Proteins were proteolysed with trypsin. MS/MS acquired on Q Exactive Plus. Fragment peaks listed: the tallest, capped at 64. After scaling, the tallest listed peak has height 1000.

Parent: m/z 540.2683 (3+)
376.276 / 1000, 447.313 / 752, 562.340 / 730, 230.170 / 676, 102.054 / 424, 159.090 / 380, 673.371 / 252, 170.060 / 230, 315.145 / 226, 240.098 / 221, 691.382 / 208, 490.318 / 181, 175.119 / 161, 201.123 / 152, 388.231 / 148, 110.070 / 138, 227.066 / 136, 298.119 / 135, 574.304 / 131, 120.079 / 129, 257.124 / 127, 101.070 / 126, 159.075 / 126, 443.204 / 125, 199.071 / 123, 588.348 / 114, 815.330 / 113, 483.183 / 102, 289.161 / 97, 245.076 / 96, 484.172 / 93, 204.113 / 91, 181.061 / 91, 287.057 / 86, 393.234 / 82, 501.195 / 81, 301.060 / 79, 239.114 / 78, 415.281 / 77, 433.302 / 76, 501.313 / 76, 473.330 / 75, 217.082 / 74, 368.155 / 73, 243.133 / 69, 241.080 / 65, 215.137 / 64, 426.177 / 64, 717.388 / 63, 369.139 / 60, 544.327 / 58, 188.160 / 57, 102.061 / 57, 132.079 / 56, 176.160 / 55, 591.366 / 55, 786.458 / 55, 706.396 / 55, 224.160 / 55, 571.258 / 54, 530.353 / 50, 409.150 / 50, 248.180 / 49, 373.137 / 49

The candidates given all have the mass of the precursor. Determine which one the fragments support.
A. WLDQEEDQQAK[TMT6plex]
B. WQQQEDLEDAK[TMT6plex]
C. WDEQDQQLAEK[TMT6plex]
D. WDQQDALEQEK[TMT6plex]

Option B: WQQQEDLEDAK[TMT6plex]. Number of matched b and y ions: 3 for A, 9 for B, 1 for C and 1 for D.

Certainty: 0.99
Assignments: 376.276: y1; 447.313: y2; 224.160: y2^2+; 562.340: y3; 691.382: y4; 315.145: b2; 443.204: b3; 571.258: b4; 815.330: b6; 544.327: y3-18; 673.371: y4-18; 786.458: y5-18; 298.119: b2-17; 426.177: b3-17; 215.137: internal LE-28; 217.082: internal ED-28; 227.066: internal ED-18; 243.133: internal LE; 245.076: internal ED; 257.124: internal QQ; 373.137: internal QED; 501.195: internal QQED; 101.070: imm(Q); 102.054: imm(E); 159.090: imm(W); 230.170: whole tag